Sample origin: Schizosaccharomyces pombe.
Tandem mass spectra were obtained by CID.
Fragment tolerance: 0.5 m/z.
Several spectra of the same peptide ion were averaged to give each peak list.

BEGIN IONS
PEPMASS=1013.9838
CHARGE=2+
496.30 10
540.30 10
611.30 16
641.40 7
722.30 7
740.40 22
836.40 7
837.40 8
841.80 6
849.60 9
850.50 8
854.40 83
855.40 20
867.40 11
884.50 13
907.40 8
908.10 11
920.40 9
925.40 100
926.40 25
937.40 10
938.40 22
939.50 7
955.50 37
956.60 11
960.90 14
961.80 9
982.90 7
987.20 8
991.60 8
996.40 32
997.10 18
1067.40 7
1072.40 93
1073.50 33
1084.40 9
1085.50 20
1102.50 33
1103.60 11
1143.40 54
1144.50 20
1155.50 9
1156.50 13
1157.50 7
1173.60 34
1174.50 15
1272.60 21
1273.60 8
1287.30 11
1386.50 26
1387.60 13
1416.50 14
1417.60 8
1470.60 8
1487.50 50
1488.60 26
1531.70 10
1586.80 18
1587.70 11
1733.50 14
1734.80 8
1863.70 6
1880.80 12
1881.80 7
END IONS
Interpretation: VLDIVTNEAFANEDSDFK
Chance of being right: 99%
Modified residues: none | Formula: C89H135N21O33 | Calculated mass: 2025.9531 Da | Matched intensity: 85% | Backbone bonds with an ion: 13 of 17 | Protein: UDP-glucose:glycoprotein glucosyltransferase (gpt1, Q09140) | Protein positions: 381-398 | Taxon: Schizosaccharomyces pombe | Residues whose order the peaks leave open: V1-L2, D3-I4, S15-F17
Peak labels:
* 496.30 = y4
* 540.30 = b5
* 611.30 = y5
* 641.40 = b6
* 722.30 = y6-H2O
* 740.40 = y6
* 836.40 = y7-H2O
* 837.40 = y7-NH3
* 854.40 = y7
* 855.40 = y7 M+1
* 867.40 = b8-NH3
* 884.50 = b8
* 907.40 = y8-H2O
* 908.10 = y16²⁺
* 925.40 = y8
* 926.40 = y8 M+1
* 937.40 = b9-H2O
* 938.40 = b9-NH3
* 939.50 = b9-NH3 M+1
* 955.50 = b9
* 956.60 = b9 M+1
* 1072.40 = y9
* 1073.50 = y9 M+1
* 1085.50 = b10-NH3
* 1102.50 = b10
* 1103.60 = b10 M+1
* 1143.40 = y10
* 1144.50 = y10 M+1
* 1155.50 = b11-H2O
* 1156.50 = b11-NH3
* 1157.50 = b11-NH3 M+1
* 1173.60 = b11
* 1174.50 = b11 M+1
* 1272.60 = y11
* 1273.60 = y11 M+1
* 1386.50 = y12
* 1387.60 = y12 M+1
* 1416.50 = b13
* 1417.60 = b13 M+1
* 1470.60 = y13-NH3
* 1487.50 = y13
* 1488.60 = y13 M+1
* 1531.70 = b14
* 1586.80 = y14
* 1587.70 = y14 M+1
* 1863.70 = b17-NH3
* 1880.80 = b17
* 1881.80 = b17 M+1